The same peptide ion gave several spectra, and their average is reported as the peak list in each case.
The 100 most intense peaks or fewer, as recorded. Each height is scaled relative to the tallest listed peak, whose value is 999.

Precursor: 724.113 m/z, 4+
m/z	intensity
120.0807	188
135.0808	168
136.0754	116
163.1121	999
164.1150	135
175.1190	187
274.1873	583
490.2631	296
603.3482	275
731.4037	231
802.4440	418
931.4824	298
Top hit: RYC[Carbamidomethyl]GQLQMIQEQISNLEAQITDVR (prob. 90%)
Mods: carbamidomethylation on C3; Elemental formula: C121H201N37O41S2; Calculated mass: 2892.4222 Da; Bond coverage: 7 of 23; From protein: Keratin, type I cytoskeletal 9 (KRT9, P35527); Residues: 404-427; Organism: Homo sapiens
Peak annotations:
- y1, 175.1190
- y2, 274.1873
- y4, 490.2631
- y5, 603.3482
- y6, 731.4037
- y7, 802.4440
- y8, 931.4824
- imm(Y), 136.0754

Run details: The sample was sourced from Homo sapiens. MS/MS fragmentation: HCD.